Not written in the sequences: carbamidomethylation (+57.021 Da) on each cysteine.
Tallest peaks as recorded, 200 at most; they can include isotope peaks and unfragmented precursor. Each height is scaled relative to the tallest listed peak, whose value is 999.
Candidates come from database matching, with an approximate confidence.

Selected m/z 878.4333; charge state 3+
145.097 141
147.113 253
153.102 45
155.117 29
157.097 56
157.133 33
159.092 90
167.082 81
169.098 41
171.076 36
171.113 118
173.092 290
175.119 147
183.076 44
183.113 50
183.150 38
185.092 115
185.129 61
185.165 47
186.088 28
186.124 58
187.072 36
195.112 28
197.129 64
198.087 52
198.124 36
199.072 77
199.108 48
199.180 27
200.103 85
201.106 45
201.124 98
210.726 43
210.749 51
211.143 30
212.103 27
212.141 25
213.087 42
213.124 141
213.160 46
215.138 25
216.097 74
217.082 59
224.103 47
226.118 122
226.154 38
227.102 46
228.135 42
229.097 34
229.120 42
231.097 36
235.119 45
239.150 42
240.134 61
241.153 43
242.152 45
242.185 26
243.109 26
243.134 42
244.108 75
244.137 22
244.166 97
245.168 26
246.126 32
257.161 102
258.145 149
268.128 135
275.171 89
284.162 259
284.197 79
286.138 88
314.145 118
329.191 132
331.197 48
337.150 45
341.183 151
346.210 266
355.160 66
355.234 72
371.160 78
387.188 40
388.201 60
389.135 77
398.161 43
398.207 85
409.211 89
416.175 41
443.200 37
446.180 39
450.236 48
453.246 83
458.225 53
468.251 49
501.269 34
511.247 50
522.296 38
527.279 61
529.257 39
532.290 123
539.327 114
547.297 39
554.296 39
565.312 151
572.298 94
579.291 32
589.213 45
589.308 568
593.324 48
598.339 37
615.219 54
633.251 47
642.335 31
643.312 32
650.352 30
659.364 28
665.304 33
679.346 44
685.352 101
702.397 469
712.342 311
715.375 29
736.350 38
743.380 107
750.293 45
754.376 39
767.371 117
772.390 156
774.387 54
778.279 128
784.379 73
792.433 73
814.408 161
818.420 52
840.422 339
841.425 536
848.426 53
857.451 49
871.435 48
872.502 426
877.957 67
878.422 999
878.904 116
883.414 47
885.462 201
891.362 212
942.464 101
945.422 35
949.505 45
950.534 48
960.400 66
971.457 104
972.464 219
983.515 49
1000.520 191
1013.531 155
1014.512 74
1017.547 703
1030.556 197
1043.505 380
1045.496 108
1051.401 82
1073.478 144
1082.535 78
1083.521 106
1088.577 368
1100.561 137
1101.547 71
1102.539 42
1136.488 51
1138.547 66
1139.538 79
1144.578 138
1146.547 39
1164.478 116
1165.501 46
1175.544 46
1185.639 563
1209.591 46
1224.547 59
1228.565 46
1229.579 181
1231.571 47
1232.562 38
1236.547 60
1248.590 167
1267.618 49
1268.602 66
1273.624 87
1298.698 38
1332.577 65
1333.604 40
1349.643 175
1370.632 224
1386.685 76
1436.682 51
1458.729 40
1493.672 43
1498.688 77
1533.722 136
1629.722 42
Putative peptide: AAGSELKDIQSPSTCSEGLLGWAQK
P(correct): 99%
Modifications: only the fixed ones
Elemental formula: C112H181N31O40S
Bonds covered: 19 of 24
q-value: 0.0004
Precursor neutral mass: 2632.278 Da
Stretches of unproven order: A1-G3, S4-E5, K7-D8, G18-L19
Ion assignments:
147.11: y(1)
275.17: y(2)
346.21: y(3)
532.29: y(4)
589.31: y(5)
702.40: y(6)
872.50: y(8)
501.27: y(9)++
1088.58: y(10)
1248.59: y(11)
1349.64: y(12)
1436.68: y(13)
1533.72: y(14)
767.37: y(14)++
200.10: b(3)
416.18: b(5)
529.26: b(6)
772.39: b(8)
885.46: b(9)
1013.53: b(10)
1100.56: b(11)
257.16: y(2)-H2O
258.15: y(2)-NH3
983.52: y(9)-H2O
1231.57: y(11)-NH3
398.16: b(5)-H2O
511.25: b(6)-H2O
754.38: b(8)-H2O
1082.54: b(11)-H2O
1083.52: b(11)-NH3
1267.62: b(13)-NH3
198.09: internal-AGS-H2O
216.10: internal-AGS
268.13: internal-PST-H2O
284.20: internal-GLL
286.14: internal-PST
387.19: internal-GSEL
443.20: internal-GWAQ
159.09: immonium W

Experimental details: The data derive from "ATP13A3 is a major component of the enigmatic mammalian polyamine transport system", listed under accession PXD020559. Taxonomy: Cricetulus griseus. The study asks why mutant Chinese hamster ovary cells (CHO-MG) take up less polyamine and resist the polyamine synthesis inhibitor MGBG. Label-free membrane proteomics compared four biological replicates each of wild-type CHO and CHO-MG cells, alongside genome sequencing and knockdown or complementation of ATP13A3. Recorded for this sample: strain: CHO cells; material: cells; extract: membrane fraction. Digested with trypsin. The peptides were measured on Q Exactive HF. Fragments with a clear isotope pattern were recalculated as singly charged ions.